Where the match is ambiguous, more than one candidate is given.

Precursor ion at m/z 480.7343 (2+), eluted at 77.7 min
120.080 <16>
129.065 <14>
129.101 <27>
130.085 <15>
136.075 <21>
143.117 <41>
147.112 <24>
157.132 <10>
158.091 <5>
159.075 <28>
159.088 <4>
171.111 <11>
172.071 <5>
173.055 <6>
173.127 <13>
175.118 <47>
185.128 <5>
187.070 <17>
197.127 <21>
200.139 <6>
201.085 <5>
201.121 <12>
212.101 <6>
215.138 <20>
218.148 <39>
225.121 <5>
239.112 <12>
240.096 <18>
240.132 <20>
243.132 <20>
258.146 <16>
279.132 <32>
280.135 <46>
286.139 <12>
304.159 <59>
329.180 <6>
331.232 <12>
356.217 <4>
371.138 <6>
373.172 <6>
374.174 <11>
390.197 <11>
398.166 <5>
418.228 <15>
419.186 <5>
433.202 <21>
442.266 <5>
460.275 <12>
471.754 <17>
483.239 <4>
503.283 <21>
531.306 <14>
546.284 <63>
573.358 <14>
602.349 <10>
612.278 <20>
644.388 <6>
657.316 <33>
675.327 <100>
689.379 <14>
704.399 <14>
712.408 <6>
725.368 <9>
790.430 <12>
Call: DGIEIEER (very strong)
Modifications: none | Calculated monoisotopic mass: 959.4560 Da | Explained intensity: 29% | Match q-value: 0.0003 | Protein: Titin (TTN, Q8WZ42) | Species: Homo sapiens
Assigned peaks: 158.091 = y1-NH3, 173.055 = b2, 175.118 = y1, 258.146 = a3, 286.139 = b3, 304.159 = y2, 356.217 = int(IEI), 433.202 = y3, 546.284 = y4, 675.327 = y5

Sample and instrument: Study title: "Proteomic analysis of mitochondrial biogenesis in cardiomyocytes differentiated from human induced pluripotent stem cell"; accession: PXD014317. The study covers Homo sapiens and Mus musculus. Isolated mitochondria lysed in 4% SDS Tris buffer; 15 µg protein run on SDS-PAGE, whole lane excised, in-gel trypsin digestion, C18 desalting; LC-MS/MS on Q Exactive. The sample: material: iPSC-derived cardiomyocytes; time: day 115 of differentiation; extract: mitochondria-enriched protein extract. The digest was prepared with trypsin. Spectrometer: Q Exactive.